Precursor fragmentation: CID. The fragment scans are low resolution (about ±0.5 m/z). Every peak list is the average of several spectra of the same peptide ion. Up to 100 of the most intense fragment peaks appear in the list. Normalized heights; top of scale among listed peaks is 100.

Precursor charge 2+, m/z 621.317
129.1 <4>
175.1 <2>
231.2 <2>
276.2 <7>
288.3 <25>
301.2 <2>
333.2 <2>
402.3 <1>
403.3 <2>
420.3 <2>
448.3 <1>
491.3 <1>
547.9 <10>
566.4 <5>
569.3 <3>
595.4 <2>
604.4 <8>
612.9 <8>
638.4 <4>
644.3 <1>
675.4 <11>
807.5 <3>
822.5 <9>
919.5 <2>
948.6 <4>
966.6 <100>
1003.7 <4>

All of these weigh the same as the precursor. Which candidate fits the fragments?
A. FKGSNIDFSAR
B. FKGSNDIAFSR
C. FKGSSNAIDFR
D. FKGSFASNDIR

Answer: D
b and y ions matched in the spectrum: 8 for A, 7 for B, 8 for C and 12 for D.

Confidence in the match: 99%
What each peak is:
y1: 175.1
b2: 276.2
y2: 288.3
b3: 333.2
b4-H2O: 402.3
b4: 420.3
y10++: 547.9
y5: 604.4
b6: 638.4
y6: 675.4
y7: 822.5
y9-H2O: 948.6
y9: 966.6